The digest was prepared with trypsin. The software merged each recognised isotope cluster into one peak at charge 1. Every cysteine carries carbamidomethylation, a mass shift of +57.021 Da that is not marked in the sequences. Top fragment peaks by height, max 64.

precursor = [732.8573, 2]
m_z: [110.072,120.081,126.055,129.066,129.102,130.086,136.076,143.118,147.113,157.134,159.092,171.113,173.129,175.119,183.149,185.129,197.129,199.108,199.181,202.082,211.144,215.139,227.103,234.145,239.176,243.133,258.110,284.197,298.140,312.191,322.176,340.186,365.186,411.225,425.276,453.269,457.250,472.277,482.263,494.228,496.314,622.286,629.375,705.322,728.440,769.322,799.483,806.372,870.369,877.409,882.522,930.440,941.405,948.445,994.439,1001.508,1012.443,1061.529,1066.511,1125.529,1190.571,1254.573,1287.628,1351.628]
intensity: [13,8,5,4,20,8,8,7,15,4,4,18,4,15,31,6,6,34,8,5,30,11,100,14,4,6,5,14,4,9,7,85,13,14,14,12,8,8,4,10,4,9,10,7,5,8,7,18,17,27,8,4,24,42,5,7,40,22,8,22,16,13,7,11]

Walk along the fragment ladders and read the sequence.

Precursor m/z 732.8573 at 2+ works out to 1463.700 Da neutral mass.

Take water plus a proton (19.018) as the start and read the y series from the C-terminus:
y1 147.113: +128.095 = K
y2 234.145: +87.032 = S
y3 365.186: +131.041 = M
y4 494.228: +129.042 = E
y5 622.286: +128.058 = Q
y6 769.322: +147.036 = M(+15.99)
y7 870.369: +101.047 = T
y8 941.405: +71.036 = A
y9 1012.443: +71.038 = A
y10 1125.529: +113.086 = L/I
y11 1254.573: +129.044 = E
y12 1351.628: +97.055 = P
Last y -> MH+ (whole peptide): 113.08 = L/I

b ions: N-terminus first, starting mass one proton (1.007):
b2 211.144: +210.137 = a mass that would fit L/I + P
b3 340.186: +129.042 = E
b4 453.269: +113.083 = L/I

This spectrum was matched to LPEIAATM[Oxidation]QEMSK, which has a computed mass of 1463.700 Da. The steps do not tell L from I, so the letters chosen there are not shown by the ladders.

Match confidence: near certain, 99%
Fragment annotation: y1 = 147.11, y2 = 234.15, y3 = 365.19, y4 = 494.23, y5 = 622.29, y6 = 769.32, y7 = 870.37, y8 = 941.41, y9 = 1012.44, y10 = 1125.53, y11 = 1254.57, y12 = 1351.63, b2 = 211.14, b3 = 340.19, b4 = 453.27, y1-H2O = 129.10, y1-NH3 = 130.09, y6-CH4SO = 705.32, y7-CH4SO = 806.37, y8-CH4SO = 877.41, y9-CH4SO = 948.45, y9-H2O = 994.44, y10-CH4SO = 1061.53, y11-CH4SO = 1190.57, y12-CH4SO = 1287.63, b3-H2O = 322.18, a2 = 183.15, a3 = 312.19, a4 = 425.28, internal IA-CO = 157.13, internal IA = 185.13, internal PE-CO = 199.11, internal EI-CO = 215.14, internal PE = 227.10, internal EI = 243.13, internal QE = 258.11, internal PEIA = 411.23, internal PEIAA = 482.26